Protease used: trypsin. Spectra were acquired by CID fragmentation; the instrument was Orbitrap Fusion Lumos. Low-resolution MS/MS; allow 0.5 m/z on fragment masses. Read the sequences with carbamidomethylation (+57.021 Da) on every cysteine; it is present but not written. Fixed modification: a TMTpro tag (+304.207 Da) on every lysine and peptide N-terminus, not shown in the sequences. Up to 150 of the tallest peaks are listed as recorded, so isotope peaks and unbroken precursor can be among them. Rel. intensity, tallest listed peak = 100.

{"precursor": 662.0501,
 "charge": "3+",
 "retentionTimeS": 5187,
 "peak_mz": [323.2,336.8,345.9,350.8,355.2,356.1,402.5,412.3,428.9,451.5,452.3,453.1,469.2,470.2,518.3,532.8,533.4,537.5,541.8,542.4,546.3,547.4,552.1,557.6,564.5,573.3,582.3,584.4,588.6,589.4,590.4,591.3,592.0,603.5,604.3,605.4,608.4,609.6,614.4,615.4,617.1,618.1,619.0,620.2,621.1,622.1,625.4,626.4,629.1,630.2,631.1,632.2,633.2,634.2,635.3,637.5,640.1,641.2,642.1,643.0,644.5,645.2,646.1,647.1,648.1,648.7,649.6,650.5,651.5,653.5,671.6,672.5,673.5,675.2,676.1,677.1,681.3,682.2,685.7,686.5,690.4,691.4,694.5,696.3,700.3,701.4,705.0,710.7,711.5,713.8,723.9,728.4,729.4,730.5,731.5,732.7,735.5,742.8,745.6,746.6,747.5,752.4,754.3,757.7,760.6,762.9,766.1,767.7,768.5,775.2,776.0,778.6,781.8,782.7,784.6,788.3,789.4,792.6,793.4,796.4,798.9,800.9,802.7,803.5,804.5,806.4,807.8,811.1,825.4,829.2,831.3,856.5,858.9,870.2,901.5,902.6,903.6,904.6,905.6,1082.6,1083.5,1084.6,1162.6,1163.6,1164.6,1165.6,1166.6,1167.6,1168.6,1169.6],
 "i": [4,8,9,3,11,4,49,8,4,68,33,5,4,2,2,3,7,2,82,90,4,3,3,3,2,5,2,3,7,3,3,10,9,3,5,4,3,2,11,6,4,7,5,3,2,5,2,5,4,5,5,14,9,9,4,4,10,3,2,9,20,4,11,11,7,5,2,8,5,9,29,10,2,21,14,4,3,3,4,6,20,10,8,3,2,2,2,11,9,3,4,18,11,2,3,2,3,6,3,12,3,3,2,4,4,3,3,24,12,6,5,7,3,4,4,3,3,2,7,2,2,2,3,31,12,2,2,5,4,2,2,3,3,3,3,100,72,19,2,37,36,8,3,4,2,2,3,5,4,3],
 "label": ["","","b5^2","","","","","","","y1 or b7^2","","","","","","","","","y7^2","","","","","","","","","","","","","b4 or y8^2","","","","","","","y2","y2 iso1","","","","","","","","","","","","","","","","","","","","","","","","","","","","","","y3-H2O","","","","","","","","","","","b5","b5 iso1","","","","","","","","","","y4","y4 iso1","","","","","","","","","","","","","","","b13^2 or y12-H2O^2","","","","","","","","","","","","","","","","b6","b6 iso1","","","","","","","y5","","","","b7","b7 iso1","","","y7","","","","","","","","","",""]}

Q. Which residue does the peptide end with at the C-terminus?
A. The residue is lysine (K).

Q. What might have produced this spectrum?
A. GAASVLVPEQGGYK
Probability correct: 0.99
Other candidates: nothing close

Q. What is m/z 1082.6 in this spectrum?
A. Ion: y7. m/z: 1082.6. Corresponds to the last 7 residues (PEQGGYK), charge 1+.

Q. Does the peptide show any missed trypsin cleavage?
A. No missed cleavages.